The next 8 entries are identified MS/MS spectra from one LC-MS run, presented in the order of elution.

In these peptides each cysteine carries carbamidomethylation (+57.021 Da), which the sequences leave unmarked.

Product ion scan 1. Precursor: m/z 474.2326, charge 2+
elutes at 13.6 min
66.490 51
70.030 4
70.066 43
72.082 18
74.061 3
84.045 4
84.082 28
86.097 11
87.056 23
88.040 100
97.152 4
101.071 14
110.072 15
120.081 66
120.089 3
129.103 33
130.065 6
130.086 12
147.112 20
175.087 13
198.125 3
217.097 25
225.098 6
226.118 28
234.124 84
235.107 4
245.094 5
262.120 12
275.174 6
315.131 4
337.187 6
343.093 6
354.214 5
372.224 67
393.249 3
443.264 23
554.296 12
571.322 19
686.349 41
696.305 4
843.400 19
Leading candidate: NFDQAPQK
Confidence: 99%
Close rivals: none in contention
Molecular formula: C41H62N12O14
Intensity explained: 76%
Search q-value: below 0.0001
Protein's organism: Paracoccus denitrificans
Observed mass: 946.451 Da
Annotated peaks: {"imm P": 70.066, "imm Q-NH3": 84.045, "imm K-NH3": 84.082, "a1": 87.056, "imm D": 88.040, "imm Q": 101.071, "imm F": 120.081, "y1-H2O": 129.103, "y1-NH3": 130.086, "y1": 147.112, "PQ-CO internal": 198.125, "PQ internal": 226.118, "a2": 234.124, "b2-NH3": 245.094, "b2": 262.120, "y2": 275.174, "DQA internal": 315.131, "y3-H2O": 354.214, "y3": 372.224, "y4": 443.264, "y5-NH3": 554.296, "y5": 571.322, "y6": 686.349}

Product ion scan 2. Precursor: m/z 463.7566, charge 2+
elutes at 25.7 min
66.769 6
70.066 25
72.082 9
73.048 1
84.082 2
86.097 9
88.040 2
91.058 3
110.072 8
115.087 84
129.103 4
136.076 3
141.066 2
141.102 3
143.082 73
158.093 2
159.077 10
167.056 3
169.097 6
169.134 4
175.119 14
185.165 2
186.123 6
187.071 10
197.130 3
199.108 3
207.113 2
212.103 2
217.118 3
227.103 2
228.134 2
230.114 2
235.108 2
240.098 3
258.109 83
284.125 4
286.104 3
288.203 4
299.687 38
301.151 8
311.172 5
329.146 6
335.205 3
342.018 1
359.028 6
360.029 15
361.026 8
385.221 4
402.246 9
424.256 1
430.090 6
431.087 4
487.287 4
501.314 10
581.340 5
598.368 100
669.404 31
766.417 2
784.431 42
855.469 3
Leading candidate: AADAPVNIR
Confidence: 99%
Close rivals: none in contention
Molecular formula: C39H67N13O13
Intensity explained: 86%
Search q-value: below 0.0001
Protein's organism: Paracoccus denitrificans
Observed mass: 925.499 Da
Annotated peaks: {"imm P": 70.066, "imm V": 72.082, "imm L/I": 86.097, "imm D": 88.040, "a2": 115.087, "AP-CO internal": 141.102, "b2": 143.082, "y1-NH3": 158.093, "AD-CO internal": 159.077, "AP internal": 169.097, "PV-CO internal": 169.134, "y1": 175.119, "AD internal": 187.071, "PV internal": 197.130, "NI internal": 228.134, "a3": 230.114, "b3-H2O": 240.098, "b3": 258.109, "DAP internal": 284.125, "y2": 288.203, "y5^2": 299.687, "a4": 301.151, "PVN internal": 311.172, "b4": 329.146, "y6^2": 335.205, "y3-NH3": 385.221, "y3": 402.246, "PVNI internal": 424.256, "y4": 501.314, "y5-NH3": 581.340, "y5": 598.368, "y6": 669.404, "y7-H2O": 766.417, "y7": 784.431, "y8": 855.469}

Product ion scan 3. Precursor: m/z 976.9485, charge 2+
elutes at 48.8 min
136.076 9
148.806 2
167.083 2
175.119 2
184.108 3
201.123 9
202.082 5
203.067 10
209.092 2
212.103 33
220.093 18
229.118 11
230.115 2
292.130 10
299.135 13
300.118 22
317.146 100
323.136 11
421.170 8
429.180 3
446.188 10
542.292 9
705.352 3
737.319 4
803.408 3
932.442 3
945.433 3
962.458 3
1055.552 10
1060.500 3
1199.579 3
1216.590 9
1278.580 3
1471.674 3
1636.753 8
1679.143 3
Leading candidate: EVMDSLKEQGVYQEPNS
Confidence: 99%
Close rivals: none in contention
Molecular formula: C82H129N21O32S
Intensity explained: 80%
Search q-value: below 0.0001
Protein's organism: Paracoccus denitrificans
Observed mass: 1951.882 Da
Annotated peaks: {"imm Y": 136.076, "PN-CO internal": 184.108, "a2": 201.123, "y2-H2O": 202.082, "y2-NH3": 203.067, "PN internal": 212.103, "y2": 220.093, "b2": 229.118, "YQ internal": 292.130, "y3-H2O": 299.135, "y3-NH3": 300.118, "y3": 317.146, "YQE internal": 421.170, "y4": 446.188, "b8": 932.442, "b9": 1060.500, "b11": 1216.590, "b14": 1636.753}

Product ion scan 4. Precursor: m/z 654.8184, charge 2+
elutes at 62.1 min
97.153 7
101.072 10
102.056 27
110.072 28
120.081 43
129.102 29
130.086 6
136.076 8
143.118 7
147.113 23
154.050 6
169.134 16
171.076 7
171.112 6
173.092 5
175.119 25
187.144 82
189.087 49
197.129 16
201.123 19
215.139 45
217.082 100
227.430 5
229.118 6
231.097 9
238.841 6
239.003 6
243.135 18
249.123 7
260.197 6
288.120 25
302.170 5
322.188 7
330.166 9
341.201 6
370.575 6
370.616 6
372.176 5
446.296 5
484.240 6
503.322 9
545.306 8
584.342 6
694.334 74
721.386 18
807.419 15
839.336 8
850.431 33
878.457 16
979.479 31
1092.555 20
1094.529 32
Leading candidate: SELEESMGSVLK
Confidence: 99%
Close rivals: none in contention
Molecular formula: C54H93N13O22S
Intensity explained: 38%
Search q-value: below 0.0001
Protein's organism: Paracoccus denitrificans
Observed mass: 1307.622 Da
Annotated peaks: {"imm E": 102.056, "y1-H2O": 129.102, "y1-NH3": 130.086, "y1": 147.113, "a2": 189.087, "b2": 217.082, "y2": 260.197, "a3": 302.170, "b3": 330.166, "ELE internal": 372.176, "y4": 446.296, "y5": 503.322, "y7": 721.386, "y8": 850.431, "y9": 979.479, "y10": 1092.555}
Further peaks fit a co-eluting peptide: TLSEALPYMQR (2+, m/z 654.84): y1 175.119, b2 215.139, y5 694.334, y6 807.419, y7 878.457, y9 1094.529

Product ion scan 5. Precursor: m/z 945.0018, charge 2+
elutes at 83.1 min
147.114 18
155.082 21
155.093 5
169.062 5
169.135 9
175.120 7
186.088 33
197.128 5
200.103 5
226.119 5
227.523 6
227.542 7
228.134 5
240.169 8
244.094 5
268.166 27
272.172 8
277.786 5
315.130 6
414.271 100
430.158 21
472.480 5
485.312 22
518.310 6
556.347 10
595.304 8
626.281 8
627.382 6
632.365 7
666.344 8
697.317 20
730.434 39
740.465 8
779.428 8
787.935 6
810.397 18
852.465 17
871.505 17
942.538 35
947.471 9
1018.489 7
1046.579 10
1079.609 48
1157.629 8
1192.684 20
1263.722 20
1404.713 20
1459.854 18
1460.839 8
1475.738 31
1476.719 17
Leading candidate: ANEDPVALHAMLAAAPGIK
Confidence: 99%
Close rivals: none in contention
Molecular formula: C83H137N23O25S
Intensity explained: 85%
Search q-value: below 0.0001
Protein's organism: Paracoccus denitrificans
Observed mass: 1887.989 Da
Annotated peaks: {"y1": 147.114, "PG internal": 155.082, "b2-NH3": 169.062, "PV-CO internal": 169.135, "b2": 186.088, "PV internal": 197.128, "APG internal": 226.119, "NE internal": 244.094, "PVA internal": 268.166, "b3": 315.130, "y4": 414.271, "b4": 430.158, "y5": 485.312, "PVALH internal": 518.310, "y6": 556.347, "b6": 626.281, "y7": 627.382, "y13^2": 632.365, "b7": 697.317, "y15^2": 730.434, "y8": 740.465, "y16-NH3^2": 779.428, "y16^2": 787.935, "b8": 810.397, "y17^2": 852.465, "y9": 871.505, "y10": 942.538, "b9": 947.471, "b10": 1018.489, "y11": 1079.609, "y12": 1192.684, "y13": 1263.722, "b14": 1404.713, "y15": 1459.854, "b15": 1475.738}

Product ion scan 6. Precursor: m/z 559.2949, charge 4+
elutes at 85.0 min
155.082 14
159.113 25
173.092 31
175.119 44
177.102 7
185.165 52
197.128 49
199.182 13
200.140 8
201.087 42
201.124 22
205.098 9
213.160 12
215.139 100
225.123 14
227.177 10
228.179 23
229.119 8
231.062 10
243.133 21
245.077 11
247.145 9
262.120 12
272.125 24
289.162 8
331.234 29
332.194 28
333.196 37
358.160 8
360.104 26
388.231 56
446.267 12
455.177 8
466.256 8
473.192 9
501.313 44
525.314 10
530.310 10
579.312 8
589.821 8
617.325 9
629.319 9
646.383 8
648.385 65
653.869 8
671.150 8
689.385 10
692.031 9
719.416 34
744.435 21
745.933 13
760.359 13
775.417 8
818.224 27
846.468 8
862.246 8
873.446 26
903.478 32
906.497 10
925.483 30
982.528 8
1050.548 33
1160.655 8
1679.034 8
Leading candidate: AAEIDDELAKKFGAESLDALK
Confidence: 98%
Close rivals: none in contention
Molecular formula: C98H160N24O35
Intensity explained: 18%
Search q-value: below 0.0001
Protein's organism: Paracoccus denitrificans
Observed mass: 2233.150 Da
Annotated peaks: {"b3": 272.125, "y3": 331.234, "y4": 446.267, "y11^2": 589.821, "y17^3": 617.325, "y6": 646.383, "y12^2": 653.869, "y13^2": 689.385, "y14^2": 745.933, "y7": 775.417, "y8": 846.468, "y9": 903.478, "y17^2": 925.483, "y10": 1050.548}

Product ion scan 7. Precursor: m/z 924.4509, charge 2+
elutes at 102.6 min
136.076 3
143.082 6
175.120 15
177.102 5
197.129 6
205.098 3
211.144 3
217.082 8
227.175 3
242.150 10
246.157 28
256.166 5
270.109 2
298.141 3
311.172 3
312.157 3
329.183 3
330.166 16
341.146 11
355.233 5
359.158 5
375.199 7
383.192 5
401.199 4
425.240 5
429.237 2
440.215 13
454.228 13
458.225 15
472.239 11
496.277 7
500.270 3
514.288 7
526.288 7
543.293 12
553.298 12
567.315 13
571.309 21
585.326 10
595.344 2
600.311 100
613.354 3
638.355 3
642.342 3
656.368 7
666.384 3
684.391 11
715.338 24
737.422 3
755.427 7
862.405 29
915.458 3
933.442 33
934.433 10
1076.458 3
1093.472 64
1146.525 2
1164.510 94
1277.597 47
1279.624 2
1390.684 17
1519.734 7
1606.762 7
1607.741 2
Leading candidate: AAVSELLACAFDGPAEAR
Confidence: 99%
Close rivals: none in contention
Molecular formula: C79H126N22O27S
Intensity explained: 81%
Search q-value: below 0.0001
Protein's organism: Paracoccus denitrificans
Observed mass: 1846.887 Da
Annotated peaks: {"b2": 143.082, "y1": 175.120, "SE internal": 217.082, "LL internal": 227.175, "b3": 242.150, "y2": 246.157, "DGP internal": 270.109, "PAE internal": 298.141, "b4-H2O": 311.172, "SEL-H2O internal": 312.157, "b4": 329.183, "SEL internal": 330.166, "DGPA internal": 341.146, "y3": 375.199, "VSEL internal": 429.237, "b5-H2O": 440.215, "b5": 458.225, "y5": 543.293, "b6-H2O": 553.298, "b6": 571.309, "y6": 600.311, "b7-H2O": 666.384, "b7": 684.391, "y7": 715.338, "b8-H2O": 737.422, "b8": 755.427, "y8": 862.405, "b9": 915.458, "y9": 933.442, "y10-NH3": 1076.458, "y10": 1093.472, "y11": 1164.510, "y12": 1277.597, "y13": 1390.684, "y14": 1519.734, "y15": 1606.762}

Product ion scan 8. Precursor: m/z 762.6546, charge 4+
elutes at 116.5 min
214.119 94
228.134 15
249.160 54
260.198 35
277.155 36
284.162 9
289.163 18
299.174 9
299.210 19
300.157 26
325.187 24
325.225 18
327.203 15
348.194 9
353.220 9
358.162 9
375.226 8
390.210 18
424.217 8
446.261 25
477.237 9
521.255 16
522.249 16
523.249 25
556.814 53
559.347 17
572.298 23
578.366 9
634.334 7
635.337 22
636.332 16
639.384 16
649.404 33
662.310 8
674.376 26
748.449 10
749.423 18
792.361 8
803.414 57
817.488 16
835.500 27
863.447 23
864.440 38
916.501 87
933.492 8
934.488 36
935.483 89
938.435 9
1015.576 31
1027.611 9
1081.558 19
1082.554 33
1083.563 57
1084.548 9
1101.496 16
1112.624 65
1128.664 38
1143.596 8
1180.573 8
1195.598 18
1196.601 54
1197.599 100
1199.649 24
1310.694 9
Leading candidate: IYAEANFEYPVKPGVAVSPVIEDIADLK
Confidence: 99%
Close rivals: none in contention
Molecular formula: C142H219N31O43
Intensity explained: 42%
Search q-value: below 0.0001
Protein's organism: Paracoccus denitrificans
Observed mass: 3046.589 Da
Annotated peaks: {"GVA internal": 228.134, "a2": 249.160, "y2": 260.198, "b2": 277.155, "VSP internal": 284.162, "DIA internal": 300.157, "PGVA internal": 325.187, "PVK internal": 325.225, "GVAV internal": 327.203, "b3": 348.194, "IED internal": 358.162, "y3": 375.226, "y4": 446.261, "b4": 477.237, "y10^2": 556.814, "y5": 559.347, "PVKPGV internal": 578.366, "b6": 662.310, "y6": 674.376, "b7-NH3": 792.361, "y7": 803.414, "y8": 916.501, "b8": 938.435, "y9": 1015.576, "b9": 1101.496, "y10": 1112.624, "y11": 1199.649}

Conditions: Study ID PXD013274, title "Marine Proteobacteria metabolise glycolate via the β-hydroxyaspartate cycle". Sample organism: Paracoccus denitrificans PD1222. The study asks how marine Proteobacteria assimilate glyoxylate derived from glycolate, and proposes the β-hydroxyaspartate cycle. The proteome of Paracoccus denitrificans grown on glycolate was compared with growth on succinate, with four replicate cultures per carbon source. Conditions of this sample: strain: PD1222; material: cells; time: mid-exponential phase; extract: SDS lysate, tryptic peptides (SP3). The protein sample was treated with trypsin for digestion. Instrument used: Q Exactive.